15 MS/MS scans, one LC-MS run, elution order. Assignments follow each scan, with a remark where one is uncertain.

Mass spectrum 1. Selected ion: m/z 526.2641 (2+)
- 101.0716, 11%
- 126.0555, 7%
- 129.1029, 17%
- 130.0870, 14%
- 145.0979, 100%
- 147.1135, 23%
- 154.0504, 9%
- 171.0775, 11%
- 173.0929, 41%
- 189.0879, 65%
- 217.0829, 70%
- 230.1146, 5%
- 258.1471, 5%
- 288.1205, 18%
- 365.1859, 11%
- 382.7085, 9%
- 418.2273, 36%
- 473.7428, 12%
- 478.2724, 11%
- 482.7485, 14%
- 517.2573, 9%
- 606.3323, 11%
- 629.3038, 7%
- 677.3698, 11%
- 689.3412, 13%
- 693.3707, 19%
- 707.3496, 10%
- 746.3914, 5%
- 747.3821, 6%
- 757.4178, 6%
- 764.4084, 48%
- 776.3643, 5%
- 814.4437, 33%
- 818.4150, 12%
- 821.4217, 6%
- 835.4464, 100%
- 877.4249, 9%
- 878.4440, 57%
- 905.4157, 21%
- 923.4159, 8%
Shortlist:
* SEAANRFEK (confidence 0.99)
Peak annotations: 835.4464 y7, 217.0829 b2, 189.0879 a2, 764.4084 y6, 418.2273 y7^2, 147.1135 y1, 905.4157 b8, 693.3707 y5, 288.1205 b3, 129.1029 y1-H2O, 482.7485 y8^2, 130.0870 y1-NH3, 473.7428 y8-H2O^2, 818.4150 y7-NH3, 382.7085 y6^2, 517.2573 precursor-H2O^2, 877.4249 a8, 629.3038 b6, 747.3821 y6-NH3, 746.3914 y6-H2O, 258.1471 y2-H2O
Probable co-eluting peptide: TAGGSAQLM[+15.9949]AK (2+), giving 173.0929 b2, 230.1146 b3, 365.1859 y3, 478.2724 y4, 606.3323 y5, 677.3698 y6, 821.4217 y8, 878.4440 y9

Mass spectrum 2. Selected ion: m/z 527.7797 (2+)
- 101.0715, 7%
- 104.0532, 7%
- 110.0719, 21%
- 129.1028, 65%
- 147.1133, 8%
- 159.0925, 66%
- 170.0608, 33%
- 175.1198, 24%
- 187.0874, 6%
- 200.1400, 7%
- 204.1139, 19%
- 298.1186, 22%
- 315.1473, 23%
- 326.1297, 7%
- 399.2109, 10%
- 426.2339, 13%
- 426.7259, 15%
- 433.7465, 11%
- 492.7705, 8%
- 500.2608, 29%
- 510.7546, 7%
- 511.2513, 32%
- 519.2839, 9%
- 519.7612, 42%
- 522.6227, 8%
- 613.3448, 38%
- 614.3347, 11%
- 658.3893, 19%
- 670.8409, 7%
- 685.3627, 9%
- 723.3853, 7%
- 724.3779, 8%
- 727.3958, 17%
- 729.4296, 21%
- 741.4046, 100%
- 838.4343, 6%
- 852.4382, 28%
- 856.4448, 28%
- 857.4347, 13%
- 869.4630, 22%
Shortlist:
* MGHAGAIIER (confidence 0.90)
Peak annotations: 175.1198 y1, 729.4296 y7, 110.0719 imm(H), 658.3893 y6, 433.7465 y8^2, 326.1297 b3, 104.0532 imm(M)

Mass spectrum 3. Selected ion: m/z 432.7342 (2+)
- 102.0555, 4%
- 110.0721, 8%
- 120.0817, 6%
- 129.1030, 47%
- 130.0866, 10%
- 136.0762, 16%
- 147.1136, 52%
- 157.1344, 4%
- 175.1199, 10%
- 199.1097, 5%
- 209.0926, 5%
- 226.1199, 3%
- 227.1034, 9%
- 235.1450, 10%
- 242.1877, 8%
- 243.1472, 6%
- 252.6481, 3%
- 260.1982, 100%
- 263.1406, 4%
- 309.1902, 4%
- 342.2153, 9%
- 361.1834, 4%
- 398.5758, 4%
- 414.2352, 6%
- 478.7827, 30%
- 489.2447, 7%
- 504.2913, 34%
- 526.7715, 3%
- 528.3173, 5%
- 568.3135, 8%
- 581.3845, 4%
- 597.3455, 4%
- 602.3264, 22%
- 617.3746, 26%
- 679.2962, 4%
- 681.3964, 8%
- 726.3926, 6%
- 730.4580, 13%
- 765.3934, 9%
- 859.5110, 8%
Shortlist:
* VYLQGER (confidence 0.99)
Peak annotations: 602.3264 y5, 136.0762 imm(Y), 175.1199 y1, 235.1450 a2, 765.3934 y6, 489.2447 y4, 361.1834 y3, 263.1406 b2, 102.0555 imm(E)
Probable co-eluting peptide: NKVPEILSNKR (3+), giving 243.1472 b2, 342.2153 b3, 504.2913 y4, 568.3135 b5, 617.3746 y5, 681.3964 b6, 730.4580 y6

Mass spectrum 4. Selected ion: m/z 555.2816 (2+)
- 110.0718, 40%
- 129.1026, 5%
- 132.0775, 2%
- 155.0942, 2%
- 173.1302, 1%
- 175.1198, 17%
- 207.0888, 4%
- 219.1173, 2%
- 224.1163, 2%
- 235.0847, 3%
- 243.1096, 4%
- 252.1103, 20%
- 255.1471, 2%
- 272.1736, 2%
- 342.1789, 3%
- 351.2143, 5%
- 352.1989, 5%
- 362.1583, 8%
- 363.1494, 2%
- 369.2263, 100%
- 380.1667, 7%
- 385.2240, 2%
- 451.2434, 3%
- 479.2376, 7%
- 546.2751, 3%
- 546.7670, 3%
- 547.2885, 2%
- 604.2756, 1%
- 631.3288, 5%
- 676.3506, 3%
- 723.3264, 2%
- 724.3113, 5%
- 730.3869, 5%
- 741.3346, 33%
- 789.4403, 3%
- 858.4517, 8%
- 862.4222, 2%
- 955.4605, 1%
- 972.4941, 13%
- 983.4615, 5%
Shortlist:
* HNQVFDPPR (confidence 0.99)
Peak annotations: 369.2263 y3, 110.0718 imm(H), 741.3346 b6, 252.1103 b2, 175.1198 y1, 972.4941 y8, 362.1583 b3-H2O, 858.4517 y7, 479.2376 b4, 380.1667 b3, 351.2143 y3-H2O, 724.3113 b6-NH3, 631.3288 y5, 730.3869 y6, 352.1989 y3-NH3, 243.1096 internal-NQ, 235.0847 b2-NH3, 546.7670 precursor-NH3^2, 451.2434 a4, 546.2751 precursor-H2O^2, 342.1789 internal-NQV, 723.3264 b6-H2O, 224.1163 a2, 255.1471 y2-NH3, 272.1736 y2, 955.4605 y8-NH3

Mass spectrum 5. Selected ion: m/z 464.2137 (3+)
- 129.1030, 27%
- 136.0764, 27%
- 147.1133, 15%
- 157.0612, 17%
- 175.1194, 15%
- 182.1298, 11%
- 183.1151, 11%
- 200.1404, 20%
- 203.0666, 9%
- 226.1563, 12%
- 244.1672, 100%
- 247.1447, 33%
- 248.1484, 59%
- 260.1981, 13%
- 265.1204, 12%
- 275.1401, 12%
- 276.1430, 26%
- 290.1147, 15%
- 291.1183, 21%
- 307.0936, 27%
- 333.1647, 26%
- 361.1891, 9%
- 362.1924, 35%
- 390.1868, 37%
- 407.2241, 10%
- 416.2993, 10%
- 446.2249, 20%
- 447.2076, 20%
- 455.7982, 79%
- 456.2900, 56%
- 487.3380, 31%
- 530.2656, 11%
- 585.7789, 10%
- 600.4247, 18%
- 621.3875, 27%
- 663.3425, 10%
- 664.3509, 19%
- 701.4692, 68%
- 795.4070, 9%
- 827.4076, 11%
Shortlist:
* SDEYTMKEYPK (confidence 0.99)
Peak annotations: 244.1672 y2, 129.1030 y1-H2O, 136.0764 imm(Y), 147.1133 y1, 226.1563 y2-H2O, 530.2656 y8^2, 407.2241 y3, 585.7789 y9-H2O^2, 795.4070 y6, 203.0666 b2
Probable co-eluting peptide: QVTLAIKR (2+), giving 175.1194 y1, 416.2993 y3, 487.3380 y4, 600.4247 y5, 701.4692 y6

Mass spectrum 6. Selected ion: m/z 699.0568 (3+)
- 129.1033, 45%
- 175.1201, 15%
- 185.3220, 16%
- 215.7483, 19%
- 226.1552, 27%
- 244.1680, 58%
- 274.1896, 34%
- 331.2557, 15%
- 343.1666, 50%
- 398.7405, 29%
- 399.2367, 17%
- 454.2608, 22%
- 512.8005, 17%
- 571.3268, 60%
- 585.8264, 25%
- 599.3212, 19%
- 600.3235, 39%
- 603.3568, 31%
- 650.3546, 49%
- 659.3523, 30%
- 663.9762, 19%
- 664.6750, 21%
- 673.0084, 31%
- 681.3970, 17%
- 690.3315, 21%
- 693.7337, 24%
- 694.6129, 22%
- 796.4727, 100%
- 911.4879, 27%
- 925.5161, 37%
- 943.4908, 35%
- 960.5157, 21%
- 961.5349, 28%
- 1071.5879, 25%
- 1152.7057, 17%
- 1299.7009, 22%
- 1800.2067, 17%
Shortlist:
* SAEVRESIAKVEPKPAEVR (confidence 0.90)
Peak annotations: 796.4727 y7, 571.3268 y5, 650.3546 b12^2, 925.5161 y8, 943.4908 b9, 274.1896 y2, 603.3568 y11-H2O^2, 398.7405 y7^2, 911.4879 b17^2, 226.1552 internal-PK, 1071.5879 b10, 585.8264 b11^2, 454.2608 y8-H2O^2, 1299.7009 b12, 512.8005 y9^2, 175.1201 y1

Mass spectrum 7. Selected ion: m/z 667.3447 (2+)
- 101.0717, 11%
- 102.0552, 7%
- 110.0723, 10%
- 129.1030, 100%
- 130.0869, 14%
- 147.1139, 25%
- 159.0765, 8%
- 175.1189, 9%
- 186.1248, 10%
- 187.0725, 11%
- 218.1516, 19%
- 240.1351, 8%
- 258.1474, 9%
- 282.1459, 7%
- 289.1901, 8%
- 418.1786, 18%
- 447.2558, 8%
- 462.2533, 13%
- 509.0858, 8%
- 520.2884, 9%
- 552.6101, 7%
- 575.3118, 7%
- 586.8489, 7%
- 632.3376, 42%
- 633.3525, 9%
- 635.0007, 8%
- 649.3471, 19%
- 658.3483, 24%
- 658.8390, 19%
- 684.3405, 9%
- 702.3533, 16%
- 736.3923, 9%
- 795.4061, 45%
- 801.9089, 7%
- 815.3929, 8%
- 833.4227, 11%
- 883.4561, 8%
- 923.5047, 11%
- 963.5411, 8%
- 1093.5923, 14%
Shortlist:
* [-17.0265]-QLGEKYGGASAAAK (confidence 0.99)
Peak annotations: 129.1030 y1-H2O, 795.4061 y9, 632.3376 y8, 147.1139 y1, 658.3483 precursor-H2O^2, 658.8390 precursor-NH3^2, 218.1516 y2, 702.3533 b6, 130.0869 y1-NH3, 462.2533 y10^2, 923.5047 y10, 101.0717 imm(Q), 187.0725 internal-GE, 258.1474 internal-EK, 684.3405 b6-H2O, 240.1351 internal-EK-H2O, 289.1901 y3, 159.0765 internal-AS, 447.2558 y5, 575.3118 y7, 282.1459 b3, 102.0552 imm(E)

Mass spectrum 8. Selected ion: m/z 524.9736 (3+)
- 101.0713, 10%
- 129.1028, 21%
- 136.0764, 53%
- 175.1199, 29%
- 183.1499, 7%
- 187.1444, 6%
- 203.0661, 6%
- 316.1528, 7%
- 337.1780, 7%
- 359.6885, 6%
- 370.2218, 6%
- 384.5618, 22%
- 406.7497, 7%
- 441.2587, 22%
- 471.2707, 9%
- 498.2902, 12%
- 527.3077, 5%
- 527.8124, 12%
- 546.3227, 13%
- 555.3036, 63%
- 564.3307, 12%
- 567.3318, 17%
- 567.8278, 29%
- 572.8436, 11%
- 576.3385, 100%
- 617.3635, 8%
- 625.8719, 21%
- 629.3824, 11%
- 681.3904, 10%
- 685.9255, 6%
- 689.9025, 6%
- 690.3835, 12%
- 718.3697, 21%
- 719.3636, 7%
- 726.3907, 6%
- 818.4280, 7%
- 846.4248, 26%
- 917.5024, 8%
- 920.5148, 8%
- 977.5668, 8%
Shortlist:
* SDLIQAVKLNSKEK (confidence 0.60)
* none of these (confidence 0.40)
Peak annotations: 576.3385 b11-H2O^2, 129.1028 y1-H2O, 564.3307 y10-NH3^2, 572.8436 y10^2, 629.3824 y11^2, 101.0713 imm(Q), 316.1528 b3, 203.0661 b2, 685.9255 y12^2
Probable co-eluting peptide: RVGGANYQVPIEVRPERR (4+), giving 175.1199 y1, 370.2218 b4, 441.2587 b5, 555.3036 b6, 718.3697 b7, 846.4248 b8

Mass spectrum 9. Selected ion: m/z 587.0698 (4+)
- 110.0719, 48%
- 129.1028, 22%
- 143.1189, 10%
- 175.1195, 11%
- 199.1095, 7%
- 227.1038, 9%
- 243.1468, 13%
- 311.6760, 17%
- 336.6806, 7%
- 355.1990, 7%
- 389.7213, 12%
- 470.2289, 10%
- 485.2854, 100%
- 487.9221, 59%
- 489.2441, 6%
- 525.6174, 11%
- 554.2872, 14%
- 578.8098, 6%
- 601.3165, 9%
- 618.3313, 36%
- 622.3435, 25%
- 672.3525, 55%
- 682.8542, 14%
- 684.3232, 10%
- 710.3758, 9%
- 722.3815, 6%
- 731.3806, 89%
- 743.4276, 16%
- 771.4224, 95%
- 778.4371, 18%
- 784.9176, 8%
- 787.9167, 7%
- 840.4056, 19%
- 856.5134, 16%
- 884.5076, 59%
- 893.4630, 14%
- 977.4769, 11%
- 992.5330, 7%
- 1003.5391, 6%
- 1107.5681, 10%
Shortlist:
* ERIMAAVLPEKDVDGVHPVNR (confidence 0.99)
Peak annotations: 485.2854 y4, 771.4224 b7, 731.3806 y13^2, 487.9221 y13^3, 884.5076 b8, 672.3525 b6, 110.0719 imm(H), 618.3313 y11^2, 622.3435 y5, 778.4371 y7, 311.6760 y5^2, 856.5134 a8, 743.4276 a7, 893.4630 y8, 554.2872 y10^2, 682.8542 y12^2, 243.1468 y4^2, 389.7213 y7^2, 525.6174 y14^3, 175.1195 y1, 1107.5681 y10, 684.3232 internal-PEKDVD, 470.2289 internal-PEKD, 227.1038 internal-PE, 601.3165 b5, 199.1095 internal-PE-CO, 992.5330 y9, 787.9167 y14^2, 336.6806 b6^2, 355.1990 internal-PEK, 722.3815 y13-H2O^2

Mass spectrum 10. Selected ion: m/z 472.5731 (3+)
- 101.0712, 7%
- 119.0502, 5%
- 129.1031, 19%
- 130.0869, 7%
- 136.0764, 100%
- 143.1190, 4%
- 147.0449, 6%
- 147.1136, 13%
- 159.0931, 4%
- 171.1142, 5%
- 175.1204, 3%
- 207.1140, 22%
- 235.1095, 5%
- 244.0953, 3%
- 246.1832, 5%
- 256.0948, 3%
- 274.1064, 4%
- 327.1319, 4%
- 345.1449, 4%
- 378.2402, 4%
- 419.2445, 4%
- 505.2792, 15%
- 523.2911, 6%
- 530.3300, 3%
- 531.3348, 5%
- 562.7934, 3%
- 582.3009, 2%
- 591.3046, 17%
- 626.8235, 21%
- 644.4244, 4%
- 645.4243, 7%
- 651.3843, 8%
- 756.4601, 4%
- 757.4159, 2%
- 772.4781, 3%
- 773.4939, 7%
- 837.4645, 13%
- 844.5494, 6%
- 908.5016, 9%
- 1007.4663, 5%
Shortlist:
* YAGDTAWKNYVK (confidence 0.99)
Peak annotations: 136.0764 imm(Y), 207.1140 a2, 626.8235 y11^2, 129.1031 y1-H2O, 591.3046 y10^2, 505.2792 y8^2, 147.1136 y1, 837.4645 y6, 908.5016 y7, 651.3843 y5, 130.0869 y1-NH3, 523.2911 y4, 235.1095 b2, 246.1832 y2, 1007.4663 b9, 274.1064 internal-GDT, 345.1449 internal-AGDT, 159.0931 imm(W), 562.7934 y9^2, 244.0953 internal-AGD, 256.0948 internal-GDT-H2O, 582.3009 y10-H2O^2

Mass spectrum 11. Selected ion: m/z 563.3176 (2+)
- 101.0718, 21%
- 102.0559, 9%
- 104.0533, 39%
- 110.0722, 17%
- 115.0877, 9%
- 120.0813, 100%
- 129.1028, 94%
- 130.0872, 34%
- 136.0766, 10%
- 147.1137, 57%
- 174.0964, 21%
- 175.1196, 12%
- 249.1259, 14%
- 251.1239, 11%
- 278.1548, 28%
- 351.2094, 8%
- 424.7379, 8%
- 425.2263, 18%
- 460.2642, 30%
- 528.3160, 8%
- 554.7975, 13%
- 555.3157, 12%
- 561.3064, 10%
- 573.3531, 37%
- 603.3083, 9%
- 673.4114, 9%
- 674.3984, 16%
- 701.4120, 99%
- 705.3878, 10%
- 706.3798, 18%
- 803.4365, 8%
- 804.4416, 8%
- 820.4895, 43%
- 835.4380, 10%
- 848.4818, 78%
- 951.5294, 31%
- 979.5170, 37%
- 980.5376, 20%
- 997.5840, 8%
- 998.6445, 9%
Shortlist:
* RVGFLQFMK (confidence 0.99)
Peak annotations: 120.0813 imm(F), 701.4120 b6, 129.1028 y1-H2O, 848.4818 b7, 147.1137 y1, 820.4895 a7, 104.0533 imm(M), 979.5170 b8, 573.3531 b5, 130.0872 y1-NH3, 951.5294 a8, 460.2642 b4, 278.1548 y2, 101.0718 imm(Q), 425.2263 y3, 554.7975 precursor-NH3^2, 351.2094 b6^2

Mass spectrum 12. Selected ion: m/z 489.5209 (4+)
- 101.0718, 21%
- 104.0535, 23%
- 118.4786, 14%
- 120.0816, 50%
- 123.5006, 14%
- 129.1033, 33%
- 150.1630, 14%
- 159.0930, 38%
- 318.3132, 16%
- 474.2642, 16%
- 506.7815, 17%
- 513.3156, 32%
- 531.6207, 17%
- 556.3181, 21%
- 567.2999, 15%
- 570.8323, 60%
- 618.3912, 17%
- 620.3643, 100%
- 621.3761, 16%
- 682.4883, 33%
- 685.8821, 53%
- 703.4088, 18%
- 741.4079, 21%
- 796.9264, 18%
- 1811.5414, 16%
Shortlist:
* QTVQQMVDQVLRRPEK (confidence 0.90)
Peak annotations: 620.3643 y10^2, 570.8323 y9^2, 685.8821 y11^2, 129.1033 y1-H2O, 513.3156 y8^2, 104.0535 imm(M), 741.4079 y12-NH3^2, 101.0718 a1, 567.2999 b5-H2O

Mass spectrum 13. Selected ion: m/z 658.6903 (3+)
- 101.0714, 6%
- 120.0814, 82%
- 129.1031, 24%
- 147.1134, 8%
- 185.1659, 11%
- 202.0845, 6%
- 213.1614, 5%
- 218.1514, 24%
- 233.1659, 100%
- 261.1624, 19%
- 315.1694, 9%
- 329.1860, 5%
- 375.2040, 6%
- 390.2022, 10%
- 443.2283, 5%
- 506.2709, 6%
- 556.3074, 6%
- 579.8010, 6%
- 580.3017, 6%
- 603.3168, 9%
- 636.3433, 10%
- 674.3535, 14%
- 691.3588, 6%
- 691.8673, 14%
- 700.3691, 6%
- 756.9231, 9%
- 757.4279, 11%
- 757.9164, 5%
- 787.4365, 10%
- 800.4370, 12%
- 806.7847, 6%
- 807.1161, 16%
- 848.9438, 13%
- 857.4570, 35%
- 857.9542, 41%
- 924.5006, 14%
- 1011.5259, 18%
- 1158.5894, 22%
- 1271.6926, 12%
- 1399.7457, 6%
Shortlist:
* FINSLQLFSHLANVGDAK (confidence 0.99)
Peak annotations: 233.1659 a2, 120.0814 imm(F), 857.9542 y16^2 iso1, 857.4570 y16^2, 218.1514 y2, 129.1031 y1-H2O, 1158.5894 y11, 261.1624 b2, 1011.5259 y10, 924.5006 y9, 674.3535 y7, 691.8673 y13-NH3^2, 848.9438 y16-NH3^2, 1271.6926 y12, 800.4370 y15^2, 757.4279 y14^2 iso1, 390.2022 y4, 636.3433 y12^2, 787.4365 y8, 603.3168 y6, 756.9231 y14^2, 315.1694 y3-H2O, 147.1134 y1, 202.0845 internal-NS, 691.3588 y13-H2O^2, 506.2709 y10^2, 580.3017 y11^2 iso1, 700.3691 y13^2, 1399.7457 y13, 579.8010 y11^2, 101.0714 imm(Q), 375.2040 b3, 329.1860 internal-SLQ, 443.2283 internal-NSLQ

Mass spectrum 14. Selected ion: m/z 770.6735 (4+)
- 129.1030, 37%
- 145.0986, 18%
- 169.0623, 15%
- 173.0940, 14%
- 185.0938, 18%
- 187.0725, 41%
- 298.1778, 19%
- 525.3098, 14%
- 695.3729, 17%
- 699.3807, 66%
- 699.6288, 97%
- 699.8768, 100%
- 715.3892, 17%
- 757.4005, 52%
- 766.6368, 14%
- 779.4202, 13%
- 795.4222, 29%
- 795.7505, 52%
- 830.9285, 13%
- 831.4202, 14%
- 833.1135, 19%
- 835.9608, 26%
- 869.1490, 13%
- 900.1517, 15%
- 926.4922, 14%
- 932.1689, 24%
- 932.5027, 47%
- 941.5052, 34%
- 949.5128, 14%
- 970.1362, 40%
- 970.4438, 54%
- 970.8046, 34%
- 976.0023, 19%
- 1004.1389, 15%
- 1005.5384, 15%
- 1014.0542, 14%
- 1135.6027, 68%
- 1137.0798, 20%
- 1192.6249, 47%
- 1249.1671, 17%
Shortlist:
* NGSAQQVQKLQQVLQMVKDRIQQQQR (confidence 0.60)
* none of these (confidence 0.40)
Peak annotations: 932.5027 b17-NH3^2, 835.9608 y13^2, 715.3892 y11^2, 949.5128 y15^2, 926.4922 b24^3, 779.4202 y12^2

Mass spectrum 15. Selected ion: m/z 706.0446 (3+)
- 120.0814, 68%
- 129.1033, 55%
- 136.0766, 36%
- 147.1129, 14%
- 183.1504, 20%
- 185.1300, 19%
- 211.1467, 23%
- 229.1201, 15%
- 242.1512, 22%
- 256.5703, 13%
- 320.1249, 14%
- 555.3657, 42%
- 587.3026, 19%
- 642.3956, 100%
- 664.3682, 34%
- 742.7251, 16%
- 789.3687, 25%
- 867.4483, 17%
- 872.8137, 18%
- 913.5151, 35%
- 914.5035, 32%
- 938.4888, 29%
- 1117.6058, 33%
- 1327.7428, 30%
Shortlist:
* GAIEGDFVPLGFGDVSGILPR (confidence 0.90)
Peak annotations: 642.3956 y6, 120.0814 imm(F), 555.3657 y5, 913.5151 y9, 1117.6058 y11, 1327.7428 y13, 211.1467 internal-PL, 242.1512 b3, 183.1504 internal-PL-CO, 185.1300 internal-AI, 320.1249 internal-GDF

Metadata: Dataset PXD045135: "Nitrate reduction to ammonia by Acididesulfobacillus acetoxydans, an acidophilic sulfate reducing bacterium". Sample origin: Acididesulfobacillus acetoxydans. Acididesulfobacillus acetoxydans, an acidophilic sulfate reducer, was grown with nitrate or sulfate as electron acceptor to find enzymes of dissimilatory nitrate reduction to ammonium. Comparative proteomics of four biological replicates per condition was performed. Cells sonicated, proteins reduced, alkylated, captured by protein aggregation capture, trypsin digested, C8 cleanup; nanoLC EASY-nLC1000 C18 50 min gradient, Orbitrap Exploris 480 DDA, MaxQuant LFQ. Sample conditions: strain: DSM 29876; material: cells; medium: anoxic basal medium with glycerol and yeast extract; time: mid-exponential phase; treatment: sulfate as electron acceptor (20 mM sulfate). Enzymatic digestion was performed using trypsin. Fragmentation: HCD; instrument: Orbitrap Exploris 480.